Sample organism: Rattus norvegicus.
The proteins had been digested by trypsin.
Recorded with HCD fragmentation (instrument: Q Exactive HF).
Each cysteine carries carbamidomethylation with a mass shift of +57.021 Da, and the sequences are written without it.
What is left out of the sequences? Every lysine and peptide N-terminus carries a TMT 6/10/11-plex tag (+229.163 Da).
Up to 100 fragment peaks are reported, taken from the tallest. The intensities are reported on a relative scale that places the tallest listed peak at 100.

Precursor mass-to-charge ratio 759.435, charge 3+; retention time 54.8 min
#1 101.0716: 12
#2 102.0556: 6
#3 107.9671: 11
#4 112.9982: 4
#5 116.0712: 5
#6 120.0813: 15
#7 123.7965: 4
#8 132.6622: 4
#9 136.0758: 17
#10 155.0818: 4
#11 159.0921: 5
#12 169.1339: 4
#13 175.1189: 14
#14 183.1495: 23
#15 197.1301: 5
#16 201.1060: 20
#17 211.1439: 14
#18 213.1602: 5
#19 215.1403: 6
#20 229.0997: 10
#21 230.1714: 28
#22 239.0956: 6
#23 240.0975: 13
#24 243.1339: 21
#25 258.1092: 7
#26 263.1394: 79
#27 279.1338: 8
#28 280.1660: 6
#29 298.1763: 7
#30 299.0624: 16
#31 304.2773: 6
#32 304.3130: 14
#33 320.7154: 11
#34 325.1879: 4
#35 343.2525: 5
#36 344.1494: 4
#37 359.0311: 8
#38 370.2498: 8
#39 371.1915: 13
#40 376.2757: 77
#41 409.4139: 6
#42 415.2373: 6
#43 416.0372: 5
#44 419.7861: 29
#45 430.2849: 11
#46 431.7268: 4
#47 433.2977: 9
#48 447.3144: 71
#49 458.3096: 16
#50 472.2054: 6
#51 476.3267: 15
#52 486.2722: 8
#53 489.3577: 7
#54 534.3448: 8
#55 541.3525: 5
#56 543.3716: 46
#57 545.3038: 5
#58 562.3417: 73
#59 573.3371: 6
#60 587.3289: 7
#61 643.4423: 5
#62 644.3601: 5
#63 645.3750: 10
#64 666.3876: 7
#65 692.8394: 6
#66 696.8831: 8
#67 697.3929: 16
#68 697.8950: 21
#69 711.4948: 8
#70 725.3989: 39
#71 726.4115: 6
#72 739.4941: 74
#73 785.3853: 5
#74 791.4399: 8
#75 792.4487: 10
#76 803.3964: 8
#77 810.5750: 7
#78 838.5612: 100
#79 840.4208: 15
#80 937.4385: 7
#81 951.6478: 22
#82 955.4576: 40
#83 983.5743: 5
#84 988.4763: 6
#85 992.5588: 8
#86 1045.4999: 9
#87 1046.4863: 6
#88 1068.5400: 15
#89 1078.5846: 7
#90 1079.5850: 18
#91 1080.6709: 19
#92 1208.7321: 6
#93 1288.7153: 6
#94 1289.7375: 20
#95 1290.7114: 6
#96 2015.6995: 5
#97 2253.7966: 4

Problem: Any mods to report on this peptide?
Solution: Yes, the peptide has deamidation on N14.

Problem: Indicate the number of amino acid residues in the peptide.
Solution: Its length is 16 residues.

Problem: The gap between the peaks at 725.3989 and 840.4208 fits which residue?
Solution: The peaks are 115.0219 apart, matching aspartate (D) with residue mass 115.0269.

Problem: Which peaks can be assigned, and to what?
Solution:
y1 +K: 376.2757
y2 +A: 447.3144
y3 +N(+0.98): 562.3417
y4 +Y: 725.3989
y5 +D: 840.4208
y6 +D: 955.4576
y7 +L: 1068.5400
b2 +SL: 430.2849
b3 +L: 543.3716
b5 +PV: 739.4941
b6 +V: 838.5612
b7 +L: 951.6478
b8 +E: 1080.6709
b9 +Q: 1208.7321
y3-NH3: 545.3038
y6-H2O: 937.4385
a5: 711.4948
internal PV-CO: 169.1339
internal LP-CO: 183.1495
internal PV: 197.1301
internal LP: 211.1439
internal VL: 213.1602
internal LE-CO: 215.1403
internal EQ-H2O: 240.0975
internal LE: 243.1339
internal EQ: 258.1092
internal LEQ: 371.1915
internal QLDD: 472.2054
imm. Q: 101.0716
imm. E: 102.0556
imm. Y: 136.0758
intact tag: 230.1714

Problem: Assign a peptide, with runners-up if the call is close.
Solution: SLLPVVLEQLDDYN(+0.98)AK (high)

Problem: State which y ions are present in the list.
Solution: y1, y2, y3, y4, y5, y6 and y7.

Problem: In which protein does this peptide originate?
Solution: Laminin subunit alpha-4 (Lama4, F1LTF8), residues 462 to 477; the same sequence is also encoded elsewhere (other genes: 1).

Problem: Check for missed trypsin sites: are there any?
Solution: No.

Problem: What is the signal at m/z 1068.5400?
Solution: m/z 1068.5400 represents y7, namely the last 7 residues (LDDYNAK), charge 1+.